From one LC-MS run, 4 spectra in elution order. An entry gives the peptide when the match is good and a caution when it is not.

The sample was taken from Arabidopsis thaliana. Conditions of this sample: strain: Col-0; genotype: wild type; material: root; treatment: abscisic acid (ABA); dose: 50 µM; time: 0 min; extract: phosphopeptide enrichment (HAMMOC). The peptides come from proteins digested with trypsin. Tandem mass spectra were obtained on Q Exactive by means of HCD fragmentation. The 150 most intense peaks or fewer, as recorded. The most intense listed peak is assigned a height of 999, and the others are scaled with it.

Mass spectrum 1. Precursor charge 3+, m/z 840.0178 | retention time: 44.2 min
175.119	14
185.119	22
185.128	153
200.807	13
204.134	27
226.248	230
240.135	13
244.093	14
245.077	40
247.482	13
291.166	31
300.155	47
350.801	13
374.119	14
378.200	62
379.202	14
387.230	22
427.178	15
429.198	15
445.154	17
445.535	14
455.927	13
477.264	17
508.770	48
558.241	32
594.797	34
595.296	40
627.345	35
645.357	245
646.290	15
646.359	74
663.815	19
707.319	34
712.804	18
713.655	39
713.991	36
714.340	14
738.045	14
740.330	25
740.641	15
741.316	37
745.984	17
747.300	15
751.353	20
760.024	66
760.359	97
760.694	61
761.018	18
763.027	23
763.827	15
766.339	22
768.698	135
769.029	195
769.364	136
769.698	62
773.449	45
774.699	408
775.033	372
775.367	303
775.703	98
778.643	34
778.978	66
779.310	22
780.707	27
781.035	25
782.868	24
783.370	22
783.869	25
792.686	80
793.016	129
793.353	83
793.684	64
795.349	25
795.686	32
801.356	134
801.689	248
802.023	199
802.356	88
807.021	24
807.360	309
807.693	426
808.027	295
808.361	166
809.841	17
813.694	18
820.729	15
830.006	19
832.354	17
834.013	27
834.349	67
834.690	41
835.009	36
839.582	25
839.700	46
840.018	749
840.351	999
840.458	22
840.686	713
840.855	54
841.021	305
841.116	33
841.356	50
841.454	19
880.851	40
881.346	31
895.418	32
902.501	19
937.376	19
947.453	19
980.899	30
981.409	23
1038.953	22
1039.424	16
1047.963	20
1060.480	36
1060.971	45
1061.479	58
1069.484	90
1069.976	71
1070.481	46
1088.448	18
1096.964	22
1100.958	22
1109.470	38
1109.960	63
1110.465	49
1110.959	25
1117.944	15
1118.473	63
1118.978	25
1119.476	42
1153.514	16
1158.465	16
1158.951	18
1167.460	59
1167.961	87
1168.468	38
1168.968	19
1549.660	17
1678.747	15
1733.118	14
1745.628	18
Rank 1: AIDEESLHTS(ph)S(ph)GDNEKPAVSSGK
Certainty: 0.85
Could also be: AIDEESLHT(ph)S(ph)SGDNEKPAVSSGK, probability 0.05; AIDEESLHT(ph)SS(ph)GDNEKPAVSSGK, probability 0.05
Marked peaks under the best match:
840.351  parent^3+ isotope
840.018  parent^3+
840.686  parent^3+ 2nd isotope
807.693  parent-98^3+ isotope
807.360  parent-98^3+
841.021  parent^3+ 3rd isotope
808.027  parent-98^3+ 2nd isotope
645.357  y7
808.361  parent-98^3+ 3rd isotope
185.128  b2
1167.961  y21^2+ isotope
646.359  y7 isotope
834.349  parent-17^3+
778.978  y21^3+ isotope
1109.960  y20^2+
1118.473  y21-98^2+
378.200  y4
1167.460  y21^2+
1110.465  y20^2+ isotope
508.770  y10^2+
300.155  b3
773.449  y8
1119.476  y21-98^2+ 2nd isotope
834.690  parent-17^3+ isotope
880.851  y16^2+
595.296  y12^2+ isotope
1168.468  y21^2+ 2nd isotope
627.345  y7-18
778.643  y21^3+
594.797  y12^2+
558.241  b5
895.418  b8
881.346  y16^2+ isotope
291.166  y3
980.899  y18^2+
204.134  y2
834.013  parent-18^3+
1118.978  y21-98^2+ isotope
1110.959  y20^2+ 2nd isotope
981.409  y18^2+ isotope
387.230  y8^2+
779.310  y21^3+ 2nd isotope
1100.958  y20-18^2+
902.501  y9
1168.968  y21^2+ 3rd isotope
937.376  y17^2+
712.804  y14-98^2+
1158.951  y21-17^2+
477.264  y5
1158.465  y21-18^2+
429.198  b4
374.119  internal DEE
379.202  y4 isotope

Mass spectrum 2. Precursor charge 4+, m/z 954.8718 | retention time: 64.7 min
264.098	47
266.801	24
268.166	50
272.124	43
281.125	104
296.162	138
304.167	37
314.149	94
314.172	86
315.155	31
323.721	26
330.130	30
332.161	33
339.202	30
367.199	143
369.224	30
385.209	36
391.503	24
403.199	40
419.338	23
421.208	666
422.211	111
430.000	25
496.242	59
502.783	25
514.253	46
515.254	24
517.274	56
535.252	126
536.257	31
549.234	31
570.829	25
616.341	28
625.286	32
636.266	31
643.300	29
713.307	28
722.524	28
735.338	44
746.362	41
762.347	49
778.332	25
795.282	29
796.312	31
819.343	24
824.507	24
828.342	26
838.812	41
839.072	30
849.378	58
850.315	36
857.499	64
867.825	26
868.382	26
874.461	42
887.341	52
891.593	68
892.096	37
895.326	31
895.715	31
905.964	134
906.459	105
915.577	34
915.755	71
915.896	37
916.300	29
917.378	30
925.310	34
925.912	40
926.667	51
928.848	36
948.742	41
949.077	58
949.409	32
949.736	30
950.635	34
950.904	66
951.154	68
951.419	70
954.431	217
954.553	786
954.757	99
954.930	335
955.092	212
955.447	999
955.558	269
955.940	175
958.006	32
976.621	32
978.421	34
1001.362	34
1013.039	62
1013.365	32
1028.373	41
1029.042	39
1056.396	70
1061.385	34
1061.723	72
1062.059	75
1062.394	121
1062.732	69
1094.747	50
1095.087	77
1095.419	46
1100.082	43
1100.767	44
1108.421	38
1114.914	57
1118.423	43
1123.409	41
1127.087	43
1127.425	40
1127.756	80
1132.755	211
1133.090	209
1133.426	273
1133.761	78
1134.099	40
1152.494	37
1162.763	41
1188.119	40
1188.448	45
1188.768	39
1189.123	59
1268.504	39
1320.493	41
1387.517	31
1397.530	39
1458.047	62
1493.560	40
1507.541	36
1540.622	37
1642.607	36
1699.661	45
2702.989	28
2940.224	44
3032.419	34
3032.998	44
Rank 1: ELAAEESDGS(ph)VKEDDDDDEDSSESGKSEM(ox)VNPSFA
Certainty: 0.20
Could also be: ELAAEESDGSVKEDDDDDEDSSESGKS(ph)EM(ox)VNPSFA, probability 0.10; ELAAEESDGSVKEDDDDDEDSS(ph)ESGKSEM(ox)VNPSFA, probability 0.05; ELAAEES(ph)DGSVKEDDDDDEDSSESGKSEM(ox)VNPSFA, probability 0.05
Marked peaks under the best match:
421.208  y4
1133.426  b31^3+ 2nd isotope
1132.755  b31^3+
1133.090  b31^3+ isotope
367.199  b4-18
296.162  b3-18
535.252  y5
422.211  y4 isotope
314.149  internal PSF-18
314.172  b3
1133.761  b31^3+ 3rd isotope
1095.087  b30^3+ isotope
1056.396  b19-18^2+
1458.047  y26^2+
496.242  b5-18
1094.747  b30^3+
1095.419  b30^3+ 2nd isotope
514.253  b5
272.124  internal AAE
403.199  y4-18
1540.622  b14
385.209  b4
332.161  internal PSF
625.286  b6-18
536.257  y5 isotope
315.155  internal PSF-18 isotope
330.130  internal AEE
643.300  b6
778.332  y15-17^2+
515.254  b5 isotope

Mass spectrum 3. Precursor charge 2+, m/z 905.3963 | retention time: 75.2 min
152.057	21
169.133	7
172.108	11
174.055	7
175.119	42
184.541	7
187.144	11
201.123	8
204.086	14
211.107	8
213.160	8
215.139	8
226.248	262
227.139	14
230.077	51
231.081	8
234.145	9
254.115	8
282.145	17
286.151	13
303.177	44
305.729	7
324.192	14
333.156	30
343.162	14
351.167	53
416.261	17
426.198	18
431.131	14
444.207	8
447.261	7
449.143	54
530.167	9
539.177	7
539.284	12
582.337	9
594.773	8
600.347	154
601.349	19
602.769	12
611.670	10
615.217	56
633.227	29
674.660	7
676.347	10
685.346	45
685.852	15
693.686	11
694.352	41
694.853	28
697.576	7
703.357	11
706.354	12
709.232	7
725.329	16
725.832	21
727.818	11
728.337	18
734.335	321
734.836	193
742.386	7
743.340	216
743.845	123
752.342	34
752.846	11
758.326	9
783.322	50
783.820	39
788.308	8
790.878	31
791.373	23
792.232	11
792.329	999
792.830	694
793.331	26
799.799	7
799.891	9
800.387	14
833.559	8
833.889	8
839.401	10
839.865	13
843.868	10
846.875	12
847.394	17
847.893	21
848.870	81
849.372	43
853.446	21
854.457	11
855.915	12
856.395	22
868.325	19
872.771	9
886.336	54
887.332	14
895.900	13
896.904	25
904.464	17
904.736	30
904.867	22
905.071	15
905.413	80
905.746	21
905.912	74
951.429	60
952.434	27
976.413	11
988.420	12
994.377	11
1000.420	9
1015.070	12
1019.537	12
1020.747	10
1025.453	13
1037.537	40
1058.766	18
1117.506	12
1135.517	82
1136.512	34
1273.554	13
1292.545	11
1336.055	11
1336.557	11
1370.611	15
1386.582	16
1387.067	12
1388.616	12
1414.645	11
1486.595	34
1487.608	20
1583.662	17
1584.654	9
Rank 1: (ac)-ALPPSS(ph)PSPSS(ph)PSLQR
Certainty: 0.85
Could also be: (ac)-ALPPSS(ph)PSPS(ph)SPSLQR, probability 0.10
Marked peaks under the best match:
792.329  y14^2+
792.830  y14^2+ isotope
743.340  y14-98^2+
600.347  y5
743.845  y14-98^2+ isotope
1135.517  y10
848.870  y15^2+
951.429  y8
449.143  internal PPSS(ph)
783.322  y14-18^2+
303.177  y2
849.372  y15^2+ isotope
175.119  y1
1037.537  y10-98
783.820  y14-18^2+ isotope
1136.512  y10 isotope
1486.595  y13
633.227  internal PPSS(ph)PS
952.434  y8 isotope
793.331  y14^2+ 2nd isotope
853.446  y8-98
1487.608  y13 isotope
601.349  y5 isotope
416.261  y3
282.145  internal PPS
1583.662  y14
227.139  b2
324.192  b3
286.151  y2-17
839.865  y15-18^2+
1117.506  y10-18
602.769  y11-98^2+
1388.616  y13-98
854.457  y8-98 isotope
582.337  y5-18
1584.654  y14 isotope
201.123  internal SL

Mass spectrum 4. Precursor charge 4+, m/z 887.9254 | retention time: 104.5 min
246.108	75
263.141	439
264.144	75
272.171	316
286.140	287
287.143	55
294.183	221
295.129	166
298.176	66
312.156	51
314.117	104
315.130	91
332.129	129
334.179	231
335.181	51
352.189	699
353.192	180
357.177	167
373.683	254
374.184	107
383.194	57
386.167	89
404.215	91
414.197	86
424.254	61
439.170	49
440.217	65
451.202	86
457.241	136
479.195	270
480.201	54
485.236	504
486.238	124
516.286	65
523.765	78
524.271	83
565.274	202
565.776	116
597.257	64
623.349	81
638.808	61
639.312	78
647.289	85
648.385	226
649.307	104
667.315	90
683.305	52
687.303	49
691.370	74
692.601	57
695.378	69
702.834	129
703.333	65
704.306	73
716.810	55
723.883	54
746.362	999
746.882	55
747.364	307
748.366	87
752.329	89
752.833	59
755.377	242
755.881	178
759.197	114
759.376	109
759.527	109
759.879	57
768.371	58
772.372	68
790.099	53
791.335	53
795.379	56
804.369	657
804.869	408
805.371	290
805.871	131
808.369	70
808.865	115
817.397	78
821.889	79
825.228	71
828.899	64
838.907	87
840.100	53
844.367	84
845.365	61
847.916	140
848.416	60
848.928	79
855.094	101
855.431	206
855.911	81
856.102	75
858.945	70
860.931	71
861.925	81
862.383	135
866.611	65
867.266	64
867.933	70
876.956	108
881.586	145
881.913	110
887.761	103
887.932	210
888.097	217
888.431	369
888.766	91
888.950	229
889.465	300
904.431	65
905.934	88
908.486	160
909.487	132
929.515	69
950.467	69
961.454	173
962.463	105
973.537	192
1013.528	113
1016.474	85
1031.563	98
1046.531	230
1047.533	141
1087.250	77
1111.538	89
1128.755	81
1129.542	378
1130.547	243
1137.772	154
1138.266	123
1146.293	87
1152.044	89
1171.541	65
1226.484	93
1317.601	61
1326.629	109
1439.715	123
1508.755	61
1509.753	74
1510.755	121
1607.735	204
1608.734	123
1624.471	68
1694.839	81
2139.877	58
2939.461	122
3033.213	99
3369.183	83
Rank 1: DAVAGAPINVTGSASGSNSATIPSM(ox)FPAGSAPPLS(ph)PR
Certainty: 0.90
Marked peaks:
746.362  y6
804.369  y15^2+
485.236  b6
804.869  y15^2+ isotope
1129.542  y11
272.171  y2
747.364  y6 isotope
805.371  y15^2+ 2nd isotope
286.140  b3
479.195  internal PSM(ox)F
373.683  y6^2+
1130.547  y11 isotope
755.377  y15-98^2+
648.385  y6-98
1607.735  y15
565.274  y11^2+
755.881  y15-98^2+ isotope
961.454  y9
357.177  b4
908.486  b10
457.241  a6
909.487  b10 isotope
805.871  y15^2+ 3rd isotope
332.129  internal PSM(ox)
486.238  b6 isotope
1608.734  y15 isotope
1510.755  y15-98 isotope
565.776  y11^2+ isotope
374.184  y6^2+ isotope
962.463  y9 isotope
314.117  internal PSM(ox)-18
649.307  y5
1031.563  y11-98
1111.538  y11-18
748.366  y6 2nd isotope
414.197  b5
647.289  internal PSM(ox)FPA
817.397  y7
639.312  y12^2+ isotope
246.108  internal TGS
1509.753  y15-98
695.378  b8
772.372  y15-64^2+
298.176  internal IPS
516.286  y11-98^2+
904.431  y8
638.808  y12^2+
424.254  internal PINV
287.143  b3 isotope
480.201  internal PSM(ox)F isotope
439.170  y3